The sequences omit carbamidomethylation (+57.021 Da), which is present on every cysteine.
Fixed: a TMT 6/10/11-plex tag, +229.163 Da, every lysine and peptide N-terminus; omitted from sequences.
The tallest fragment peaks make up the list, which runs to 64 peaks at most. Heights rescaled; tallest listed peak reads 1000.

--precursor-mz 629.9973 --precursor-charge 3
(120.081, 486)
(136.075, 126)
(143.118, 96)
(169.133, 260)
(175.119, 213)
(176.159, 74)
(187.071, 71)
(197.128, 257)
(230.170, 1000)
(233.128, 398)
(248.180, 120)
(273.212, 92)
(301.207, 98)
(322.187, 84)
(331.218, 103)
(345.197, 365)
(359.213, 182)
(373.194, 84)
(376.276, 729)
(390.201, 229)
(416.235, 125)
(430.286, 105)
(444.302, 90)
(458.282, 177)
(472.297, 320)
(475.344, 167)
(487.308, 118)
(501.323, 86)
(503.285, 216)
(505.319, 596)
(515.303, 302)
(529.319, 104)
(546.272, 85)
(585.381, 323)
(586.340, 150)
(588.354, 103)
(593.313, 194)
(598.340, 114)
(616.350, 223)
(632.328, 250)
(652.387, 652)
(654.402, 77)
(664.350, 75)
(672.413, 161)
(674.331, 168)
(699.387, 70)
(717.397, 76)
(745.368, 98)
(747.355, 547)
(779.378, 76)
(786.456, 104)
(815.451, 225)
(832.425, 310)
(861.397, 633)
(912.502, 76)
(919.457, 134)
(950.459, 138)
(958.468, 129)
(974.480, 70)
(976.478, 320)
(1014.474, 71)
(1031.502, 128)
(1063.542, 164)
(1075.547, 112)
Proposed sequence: DLGTTDSGPYFEK
Confidence: high, 99%
PTMs: only the fixed ones; Chemical formula: C79[13C]8H132N16[15N]2O28; Theoretical neutral mass: 1886.9668 Da; Share of listed intensity explained: 48%; Backbone bonds with an ion: 12 of 12
Fragment assignments: 120.081 is imm. F | 136.075 is imm. Y | 230.170 is cleaved tag | 345.197 is b_1 | 376.276 is y_1 | 430.286 is a_2 | 458.282 is b_2 | 487.308 is a_3 | 505.319 is y_2 | 515.303 is b_3 | 588.354 is a_4 | 598.340 is b_4-H2O | 616.350 is b_4 | 652.387 is y_3 | 699.387 is b_5-H2O | 717.397 is b_5 | 815.451 is y_4 | 832.425 is b_6 | 912.502 is y_5 | 919.457 is b_7 | 958.468 is b_8-H2O | 976.478 is b_8

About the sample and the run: This sample is of Rattus norvegicus origin. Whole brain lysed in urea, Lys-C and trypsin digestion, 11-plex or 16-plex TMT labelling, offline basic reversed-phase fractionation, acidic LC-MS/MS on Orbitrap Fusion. Experimental condition: material: whole brain. The peptides come from proteins digested with trypsin. Instrument: Orbitrap Fusion, HCD.